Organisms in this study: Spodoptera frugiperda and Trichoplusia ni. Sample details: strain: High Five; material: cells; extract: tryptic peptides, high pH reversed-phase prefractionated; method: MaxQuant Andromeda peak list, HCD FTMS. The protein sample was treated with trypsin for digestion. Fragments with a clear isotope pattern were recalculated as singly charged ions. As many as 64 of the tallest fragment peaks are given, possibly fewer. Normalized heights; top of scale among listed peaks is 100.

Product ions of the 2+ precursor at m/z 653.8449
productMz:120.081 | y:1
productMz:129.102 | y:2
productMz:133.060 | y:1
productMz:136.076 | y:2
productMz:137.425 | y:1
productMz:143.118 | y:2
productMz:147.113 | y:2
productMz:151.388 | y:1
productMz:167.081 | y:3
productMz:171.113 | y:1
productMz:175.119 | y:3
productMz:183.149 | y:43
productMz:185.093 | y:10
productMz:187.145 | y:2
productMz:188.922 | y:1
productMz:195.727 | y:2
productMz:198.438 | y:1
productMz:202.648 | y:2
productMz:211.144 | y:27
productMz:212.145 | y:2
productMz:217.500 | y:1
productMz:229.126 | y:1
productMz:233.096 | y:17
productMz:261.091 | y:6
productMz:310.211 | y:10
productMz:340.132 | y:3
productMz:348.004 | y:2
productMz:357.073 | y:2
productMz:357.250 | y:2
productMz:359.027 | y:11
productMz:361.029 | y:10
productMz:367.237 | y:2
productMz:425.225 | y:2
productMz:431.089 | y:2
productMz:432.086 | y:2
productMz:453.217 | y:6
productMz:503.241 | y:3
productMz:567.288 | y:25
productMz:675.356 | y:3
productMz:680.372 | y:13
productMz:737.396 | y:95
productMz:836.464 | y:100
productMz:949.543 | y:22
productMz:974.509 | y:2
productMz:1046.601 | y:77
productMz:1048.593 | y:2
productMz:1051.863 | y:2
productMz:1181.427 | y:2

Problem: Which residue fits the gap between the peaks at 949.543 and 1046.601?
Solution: A residue mass of 97.053, that of proline (P), matches the observed gap of 97.058.

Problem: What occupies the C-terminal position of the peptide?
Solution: Residue: arginine (R).

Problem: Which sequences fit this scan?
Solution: EMPIVGLGTYAR [high, 99%]

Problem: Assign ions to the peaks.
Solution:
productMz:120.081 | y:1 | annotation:?
productMz:129.102 | y:2 | annotation:?
productMz:133.060 | y:1 | annotation:?
productMz:136.076 | y:2 | annotation:imm(Y)
productMz:137.425 | y:1 | annotation:?
productMz:143.118 | y:2 | annotation:int(GL-CO)
productMz:147.113 | y:2 | annotation:?
productMz:151.388 | y:1 | annotation:?
productMz:167.081 | y:3 | annotation:?
productMz:171.113 | y:1 | annotation:int(GL)
productMz:175.119 | y:3 | annotation:y1
productMz:183.149 | y:43 | annotation:int(PI-CO)
productMz:185.093 | y:10 | annotation:?
productMz:187.145 | y:2 | annotation:?
productMz:188.922 | y:1 | annotation:?
productMz:195.727 | y:2 | annotation:?
productMz:198.438 | y:1 | annotation:?
productMz:202.648 | y:2 | annotation:?
productMz:211.144 | y:27 | annotation:int(PI)
productMz:212.145 | y:2 | annotation:?
productMz:217.500 | y:1 | annotation:?
productMz:229.126 | y:1 | annotation:y2-NH3
productMz:233.096 | y:17 | annotation:a2
productMz:261.091 | y:6 | annotation:b2
productMz:310.211 | y:10 | annotation:int(PIV)
productMz:340.132 | y:3 | annotation:b3-H2O
productMz:348.004 | y:2 | annotation:?
productMz:357.073 | y:2 | annotation:?
productMz:357.250 | y:2 | annotation:?
productMz:359.027 | y:11 | annotation:?
productMz:361.029 | y:10 | annotation:?
productMz:367.237 | y:2 | annotation:int(PIVG)
productMz:425.225 | y:2 | annotation:?
productMz:431.089 | y:2 | annotation:?
productMz:432.086 | y:2 | annotation:?
productMz:453.217 | y:6 | annotation:b4-H2O
productMz:503.241 | y:3 | annotation:?
productMz:567.288 | y:25 | annotation:y5
productMz:675.356 | y:3 | annotation:?
productMz:680.372 | y:13 | annotation:y6
productMz:737.396 | y:95 | annotation:y7
productMz:836.464 | y:100 | annotation:y8
productMz:949.543 | y:22 | annotation:y9
productMz:974.509 | y:2 | annotation:?
productMz:1046.601 | y:77 | annotation:y10
productMz:1048.593 | y:2 | annotation:?
productMz:1051.863 | y:2 | annotation:?
productMz:1181.427 | y:2 | annotation:?

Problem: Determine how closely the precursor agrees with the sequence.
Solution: Taking 653.8448 as the calculated m/z, the error equals +0.1 ppm.

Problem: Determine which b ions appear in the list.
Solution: b2.